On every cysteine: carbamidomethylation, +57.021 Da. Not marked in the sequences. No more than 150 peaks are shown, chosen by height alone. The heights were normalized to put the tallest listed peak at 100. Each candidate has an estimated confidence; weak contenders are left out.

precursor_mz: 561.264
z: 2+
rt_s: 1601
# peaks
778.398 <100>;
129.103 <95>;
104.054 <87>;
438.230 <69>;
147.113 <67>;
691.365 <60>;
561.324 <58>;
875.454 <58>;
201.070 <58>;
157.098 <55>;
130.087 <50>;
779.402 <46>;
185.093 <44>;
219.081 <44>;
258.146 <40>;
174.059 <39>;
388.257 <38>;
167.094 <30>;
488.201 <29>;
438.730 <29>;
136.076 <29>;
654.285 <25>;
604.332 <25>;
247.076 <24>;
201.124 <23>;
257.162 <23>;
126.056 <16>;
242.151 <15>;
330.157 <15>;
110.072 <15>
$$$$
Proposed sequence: MDPSSSELQK
Reliability: 0.99
Monoisotopic mass: 1120.5070 Da; Share of listed intensity explained: 76%; Source protein: Fatty acid synthase (FASN, F7DDN1); Residues: 1568-1577; Taxon: Equus caballus; Precursor neutral mass: 1120.513 Da
Fragment matches:
- Imm-M, 104.05
- y1-H2O+, 129.10
- y1-NH3+, 130.09
- y1+, 147.11
- PS-CO internal, 157.10
- PS internal, 185.09
- a2+, 219.08
- LQ internal, 242.15
- b2+, 247.08
- y2-H2O+, 257.16
- y2-NH3+, 258.15
- y3+, 388.26
- y8++, 438.23
- y8++ 13C, 438.73
- PSSSE internal, 488.20
- y5+, 604.33
- y6+, 691.37
- y7+, 778.40
- y7+ 13C, 779.40
- y8+, 875.45

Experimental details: Sample organism: Equus caballus. Conditions of this sample: material: synovial fluid; extract: ProteoMiner depleted. The peptides come from proteins digested with trypsin. Data were collected on Q Exactive.